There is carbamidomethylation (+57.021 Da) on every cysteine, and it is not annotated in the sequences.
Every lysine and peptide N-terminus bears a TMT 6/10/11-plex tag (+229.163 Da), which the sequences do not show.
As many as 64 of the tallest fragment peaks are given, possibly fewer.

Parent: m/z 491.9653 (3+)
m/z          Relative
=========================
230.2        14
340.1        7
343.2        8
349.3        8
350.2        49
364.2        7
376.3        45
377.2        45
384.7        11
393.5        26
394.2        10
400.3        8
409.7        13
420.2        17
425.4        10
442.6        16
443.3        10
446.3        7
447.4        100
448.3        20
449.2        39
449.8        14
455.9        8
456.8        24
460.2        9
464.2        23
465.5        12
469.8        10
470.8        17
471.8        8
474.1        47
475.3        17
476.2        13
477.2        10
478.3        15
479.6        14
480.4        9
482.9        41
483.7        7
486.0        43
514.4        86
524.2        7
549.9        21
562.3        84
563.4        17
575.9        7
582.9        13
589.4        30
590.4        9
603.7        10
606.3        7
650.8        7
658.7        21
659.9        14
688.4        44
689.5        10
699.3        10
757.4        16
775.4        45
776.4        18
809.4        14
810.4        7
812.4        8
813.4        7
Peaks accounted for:
376.3 y1
447.4 y2
562.3 y3
350.2 y4++
394.2 y5++
443.3 y6++
343.2 b1
589.4 b3
688.4 b4
775.4 b5
456.8 b6++
514.4 b7++
549.9 b8++
757.4 b5-H2O
486.0 p-H2O+++
448.3 y2 isotope
563.4 y3 isotope
590.4 b3 isotope
689.5 b4 isotope
776.4 b5 isotope
Rank 1: LFVVSHDAK
P(correct): 99%
Modifications: only the fixed ones
Elemental formula: C63[13C]8H114N14[15N]2O17
Calculated mass: 1472.8757 Da
Error: -1.1 ppm
Share of listed intensity explained: 52%
Neutral mass: 1472.874 Da
Residues whose order the peaks leave open: F2-V3

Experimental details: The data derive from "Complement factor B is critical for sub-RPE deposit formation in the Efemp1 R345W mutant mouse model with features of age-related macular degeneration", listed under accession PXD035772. The biological material was derived from Mus musculus. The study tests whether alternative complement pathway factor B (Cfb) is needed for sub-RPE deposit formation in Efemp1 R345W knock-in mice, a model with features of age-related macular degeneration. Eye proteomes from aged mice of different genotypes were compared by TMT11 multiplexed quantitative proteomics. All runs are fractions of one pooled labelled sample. Whole eyes minus lens; reduction, alkylation, ethanol-chloroform precipitation, trypsin digestion, TMT11 labelling, pooled, high-pH reversed-phase fractionation into 12 fractions, SPS-MS3 on Orbitrap Fusion Lumos. Peptides were produced with trypsin as the protease. Spectra were acquired by CID fragmentation; the instrument was Orbitrap Fusion Lumos. Fragment m/z values are accurate only to about 0.5.